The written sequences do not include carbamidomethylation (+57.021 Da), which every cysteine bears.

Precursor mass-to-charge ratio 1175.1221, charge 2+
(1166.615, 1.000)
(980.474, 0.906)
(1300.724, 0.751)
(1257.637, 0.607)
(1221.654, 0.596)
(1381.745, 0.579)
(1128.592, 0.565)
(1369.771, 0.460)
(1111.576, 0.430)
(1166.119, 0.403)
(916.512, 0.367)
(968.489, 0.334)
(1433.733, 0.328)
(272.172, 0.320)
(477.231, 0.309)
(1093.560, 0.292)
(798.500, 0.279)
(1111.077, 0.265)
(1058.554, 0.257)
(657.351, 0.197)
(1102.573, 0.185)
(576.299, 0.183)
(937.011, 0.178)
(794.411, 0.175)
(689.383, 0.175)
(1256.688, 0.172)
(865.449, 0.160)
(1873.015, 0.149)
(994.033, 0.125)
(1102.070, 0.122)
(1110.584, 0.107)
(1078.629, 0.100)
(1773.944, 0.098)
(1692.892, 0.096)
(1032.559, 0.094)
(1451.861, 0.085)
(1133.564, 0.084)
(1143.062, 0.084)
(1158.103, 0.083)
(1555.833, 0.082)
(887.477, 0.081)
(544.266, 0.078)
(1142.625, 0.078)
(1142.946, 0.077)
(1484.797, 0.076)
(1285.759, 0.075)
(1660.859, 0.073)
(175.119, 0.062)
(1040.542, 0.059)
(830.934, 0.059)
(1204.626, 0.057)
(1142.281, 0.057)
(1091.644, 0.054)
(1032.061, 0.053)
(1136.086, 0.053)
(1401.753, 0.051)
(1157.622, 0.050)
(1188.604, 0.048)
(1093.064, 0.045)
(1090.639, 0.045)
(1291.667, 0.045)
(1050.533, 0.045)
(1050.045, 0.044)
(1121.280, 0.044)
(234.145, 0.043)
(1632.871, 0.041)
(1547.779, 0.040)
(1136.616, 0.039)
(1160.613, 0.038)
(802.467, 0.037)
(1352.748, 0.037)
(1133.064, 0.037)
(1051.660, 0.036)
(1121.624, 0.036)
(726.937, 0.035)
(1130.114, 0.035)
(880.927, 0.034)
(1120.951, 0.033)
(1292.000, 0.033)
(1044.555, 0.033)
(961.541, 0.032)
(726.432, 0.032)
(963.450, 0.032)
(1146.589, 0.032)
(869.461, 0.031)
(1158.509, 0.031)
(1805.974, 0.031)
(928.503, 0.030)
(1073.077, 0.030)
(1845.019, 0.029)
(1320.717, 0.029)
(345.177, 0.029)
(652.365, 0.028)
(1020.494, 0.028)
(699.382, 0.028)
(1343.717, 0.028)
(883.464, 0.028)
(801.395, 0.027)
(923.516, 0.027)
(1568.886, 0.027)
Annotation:
234.145: y2
345.177: y3-H2O
477.231: y4
544.266: b4
576.299: y5
652.365: int PDNILV
657.351: b5
689.383: y6
794.411: b6
802.467: y7
830.934: b14^2
865.449: b7
887.477: b15^2
916.512: y8
928.503: b16-NH3^2
937.011: b16^2
963.450: b8-NH3
980.474: b8
994.033: b17^2
1050.045: b18-NH3^2
1058.554: b18^2
1093.064: b19-H2O^2
1093.560: b9
1102.070: b19^2
1102.573: b19^2+i
1110.584: y10-H2O
1128.592: y10
1166.119: prec-H2O^2
1166.615: prec-NH3^2
1204.626: b10-NH3
1221.654: b10
1256.688: y11
1352.748: y12-NH3
1369.771: y12
1433.733: b12
1484.797: y13
1547.779: b13
1555.833: y14
1632.871: a14
1660.859: b14
1692.892: y15
1773.944: b15
1805.974: y16
1845.019: a16
1873.015: b16
Peptide: RCNILHADIKPDNILVNESK
How sure: 0.99
Mods: only the fixed ones; Molecular formula: C100H169N31O32S; Theoretical neutral mass: 2348.2271 Da; Error: +1.1 ppm; Bonds covered: 15 of 19; Protein: Serine/threonine-protein kinase PRP4 homolog (PRP4K, Q13523); Residues: 808-827; Species: Homo sapiens; Measured neutral mass: 2348.230 Da; Order not shown by the fragments: R1-I4, P11-D12

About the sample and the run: The material is from Homo sapiens. Conditions of this sample: strain: HEK293T; material: cells; treatment: control immunoprecipitation. Enzyme: trypsin. Fragmentation was carried out by HCD.